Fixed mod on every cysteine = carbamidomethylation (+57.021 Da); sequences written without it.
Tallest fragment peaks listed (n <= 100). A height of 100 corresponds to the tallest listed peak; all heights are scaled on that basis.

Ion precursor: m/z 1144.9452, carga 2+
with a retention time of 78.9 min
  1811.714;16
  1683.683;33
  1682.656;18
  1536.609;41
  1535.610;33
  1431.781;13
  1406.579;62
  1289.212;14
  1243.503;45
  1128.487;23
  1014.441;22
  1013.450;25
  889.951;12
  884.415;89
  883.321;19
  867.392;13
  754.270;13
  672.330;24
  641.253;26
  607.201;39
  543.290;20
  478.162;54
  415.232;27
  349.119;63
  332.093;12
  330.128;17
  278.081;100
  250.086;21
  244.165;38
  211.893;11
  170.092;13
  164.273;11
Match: NM[+31.9898]AEEFEYDDEPDEQGNPK
Probability: 85%
Monoisotopic mass: 2287.8699 Da
Error: +2.6 ppm
Intensity explained: 87%
Bonds covered: 14 of 18
From protein: Cytochrome c1, heme protein, mitochondrial (CYT1, P07143)
Position in protein: 127-145
Protein's organism: Saccharomyces cerevisiae
Order not shown by the fragments: N1-M2, P12-D13, G16-N17, P18-K19
Fragment ions: {"244.17": "y2", "250.09": "a2", "278.08": "b2", "330.13": "int. AEE", "332.09": "b3-NH3", "349.12": "b3", "415.23": "y4", "478.16": "b4", "543.29": "y5", "607.20": "b5", "641.25": "int. PDEQGN", "672.33": "y6", "754.27": "b6", "867.39": "y8-NH3", "883.32": "b7", "884.42": "y8", "1013.45": "y9", "1128.49": "y10", "1243.50": "y11", "1406.58": "y12", "1535.61": "y13", "1536.61": "y13 isotope", "1682.66": "y14", "1811.71": "y15"}

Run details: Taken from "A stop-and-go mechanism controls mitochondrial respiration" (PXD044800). Sampled organism(s): Saccharomyces cerevisiae. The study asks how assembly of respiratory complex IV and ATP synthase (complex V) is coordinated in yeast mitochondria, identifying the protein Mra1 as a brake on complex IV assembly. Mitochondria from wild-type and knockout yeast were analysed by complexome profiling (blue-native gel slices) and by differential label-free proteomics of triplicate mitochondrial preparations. The sample: material: mitochondria. The peptides come from proteins digested with trypsin. The data come from Orbitrap Exploris 480.